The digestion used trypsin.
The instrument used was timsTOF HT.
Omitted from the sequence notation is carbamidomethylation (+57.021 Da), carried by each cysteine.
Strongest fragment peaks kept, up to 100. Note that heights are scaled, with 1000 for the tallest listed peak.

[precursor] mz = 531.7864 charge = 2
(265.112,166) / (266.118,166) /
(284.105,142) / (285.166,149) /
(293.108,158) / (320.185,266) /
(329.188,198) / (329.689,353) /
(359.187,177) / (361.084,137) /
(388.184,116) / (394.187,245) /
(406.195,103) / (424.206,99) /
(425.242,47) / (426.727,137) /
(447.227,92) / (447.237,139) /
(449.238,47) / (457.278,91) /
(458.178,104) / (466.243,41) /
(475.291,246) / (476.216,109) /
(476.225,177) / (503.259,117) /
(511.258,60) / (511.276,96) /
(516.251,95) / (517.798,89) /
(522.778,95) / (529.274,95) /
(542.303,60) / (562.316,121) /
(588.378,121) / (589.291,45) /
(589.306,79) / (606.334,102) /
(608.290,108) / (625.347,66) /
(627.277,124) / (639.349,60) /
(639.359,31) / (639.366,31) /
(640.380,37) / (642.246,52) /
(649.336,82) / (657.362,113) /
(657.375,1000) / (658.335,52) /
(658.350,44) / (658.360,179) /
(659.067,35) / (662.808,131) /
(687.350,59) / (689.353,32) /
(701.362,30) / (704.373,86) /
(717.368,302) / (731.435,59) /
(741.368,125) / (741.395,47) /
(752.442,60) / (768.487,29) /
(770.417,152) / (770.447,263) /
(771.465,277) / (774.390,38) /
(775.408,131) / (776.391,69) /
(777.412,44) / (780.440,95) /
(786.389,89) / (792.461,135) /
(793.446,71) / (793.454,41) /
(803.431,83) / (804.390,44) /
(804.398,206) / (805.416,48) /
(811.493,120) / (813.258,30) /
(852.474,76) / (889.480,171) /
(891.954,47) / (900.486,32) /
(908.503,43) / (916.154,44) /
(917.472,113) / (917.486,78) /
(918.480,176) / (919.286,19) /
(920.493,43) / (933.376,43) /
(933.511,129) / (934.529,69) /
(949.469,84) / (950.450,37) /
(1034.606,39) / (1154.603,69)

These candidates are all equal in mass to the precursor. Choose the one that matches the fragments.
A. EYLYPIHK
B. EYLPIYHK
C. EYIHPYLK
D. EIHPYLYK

Answer: B (EYLPIYHK).

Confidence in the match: 98%
What each peak is: b_2 293.108 | y_5^2 329.188 | b_3-H2O 388.184 | b_3 406.195 | y_3 447.237 | b_4 503.259 | parent-H2O^2 522.778 | y_4-H2O 542.303 | y_5 657.375 | y_6 770.447 | y_7 933.511